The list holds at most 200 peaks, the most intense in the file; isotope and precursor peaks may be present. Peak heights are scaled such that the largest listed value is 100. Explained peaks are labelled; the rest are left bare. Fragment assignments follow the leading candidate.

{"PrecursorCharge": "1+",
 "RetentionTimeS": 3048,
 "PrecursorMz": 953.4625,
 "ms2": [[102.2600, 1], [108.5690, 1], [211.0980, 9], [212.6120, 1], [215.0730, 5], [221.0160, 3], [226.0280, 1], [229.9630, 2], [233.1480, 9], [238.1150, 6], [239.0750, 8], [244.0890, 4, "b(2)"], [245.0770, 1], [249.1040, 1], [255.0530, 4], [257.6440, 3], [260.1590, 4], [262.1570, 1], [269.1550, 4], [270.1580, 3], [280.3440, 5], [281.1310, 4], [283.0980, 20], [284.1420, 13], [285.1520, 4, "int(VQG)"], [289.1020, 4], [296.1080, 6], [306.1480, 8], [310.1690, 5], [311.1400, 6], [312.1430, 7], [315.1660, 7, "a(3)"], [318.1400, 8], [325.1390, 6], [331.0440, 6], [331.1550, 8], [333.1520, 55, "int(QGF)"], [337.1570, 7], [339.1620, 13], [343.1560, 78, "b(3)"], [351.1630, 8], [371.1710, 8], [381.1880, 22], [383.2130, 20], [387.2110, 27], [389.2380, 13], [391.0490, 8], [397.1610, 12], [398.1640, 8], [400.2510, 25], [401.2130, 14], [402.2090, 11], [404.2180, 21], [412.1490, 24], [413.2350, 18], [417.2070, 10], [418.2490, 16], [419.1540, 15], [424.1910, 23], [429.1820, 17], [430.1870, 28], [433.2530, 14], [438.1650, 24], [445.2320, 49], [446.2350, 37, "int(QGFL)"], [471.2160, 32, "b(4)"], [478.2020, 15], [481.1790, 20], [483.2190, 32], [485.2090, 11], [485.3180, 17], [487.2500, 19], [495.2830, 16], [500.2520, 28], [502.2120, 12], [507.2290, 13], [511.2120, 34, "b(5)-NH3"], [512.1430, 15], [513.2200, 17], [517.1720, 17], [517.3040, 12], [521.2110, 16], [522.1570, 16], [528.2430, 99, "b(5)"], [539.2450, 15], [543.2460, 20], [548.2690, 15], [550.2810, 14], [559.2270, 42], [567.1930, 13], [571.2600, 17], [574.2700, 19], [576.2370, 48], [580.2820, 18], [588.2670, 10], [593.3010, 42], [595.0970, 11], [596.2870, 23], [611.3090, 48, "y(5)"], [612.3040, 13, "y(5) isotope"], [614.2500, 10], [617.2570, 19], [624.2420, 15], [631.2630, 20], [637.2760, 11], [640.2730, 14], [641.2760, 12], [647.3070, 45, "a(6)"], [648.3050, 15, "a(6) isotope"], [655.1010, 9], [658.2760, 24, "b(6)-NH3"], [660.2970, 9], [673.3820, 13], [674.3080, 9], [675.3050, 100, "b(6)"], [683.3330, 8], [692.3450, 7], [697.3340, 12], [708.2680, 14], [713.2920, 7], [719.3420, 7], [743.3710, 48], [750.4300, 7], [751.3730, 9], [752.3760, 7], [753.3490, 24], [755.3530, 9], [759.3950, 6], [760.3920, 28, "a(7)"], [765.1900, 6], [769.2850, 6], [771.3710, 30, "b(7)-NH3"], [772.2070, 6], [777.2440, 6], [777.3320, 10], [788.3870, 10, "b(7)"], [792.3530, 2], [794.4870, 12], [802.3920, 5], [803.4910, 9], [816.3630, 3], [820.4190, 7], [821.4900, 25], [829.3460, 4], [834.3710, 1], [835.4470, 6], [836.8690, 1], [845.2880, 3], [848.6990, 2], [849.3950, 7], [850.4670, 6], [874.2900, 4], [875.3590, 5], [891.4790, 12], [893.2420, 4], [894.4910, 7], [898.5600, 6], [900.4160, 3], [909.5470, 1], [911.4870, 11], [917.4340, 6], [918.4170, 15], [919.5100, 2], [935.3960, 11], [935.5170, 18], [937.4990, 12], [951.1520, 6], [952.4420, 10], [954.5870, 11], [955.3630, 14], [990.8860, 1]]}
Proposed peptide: NEVQGFLF
Posterior probability: 99%
Calculated mass: 952.4654 Da; Mass error: -10.7 ppm; Share of listed intensity explained: 27%; Backbone bonds with an ion: 6 of 7; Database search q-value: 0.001; Protein: UDP-glucose:glycoprotein glucosyltransferase 2 (UGGT2, Q9NYU1); Protein positions: 266-273; Species: Homo sapiens; Observed mass: 952.455 Da

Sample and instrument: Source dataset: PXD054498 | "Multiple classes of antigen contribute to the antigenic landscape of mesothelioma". Source organism: Homo sapiens. Recorded for this sample: material: pleural effusion cells; clinical group: epithelioid malignant pleural mesothelioma; extract: HLA class I peptides (W6/32 immunoprecipitation). Measurement was carried out with no protease digestion. Data were collected on Bruker Daltonics timsTOF series.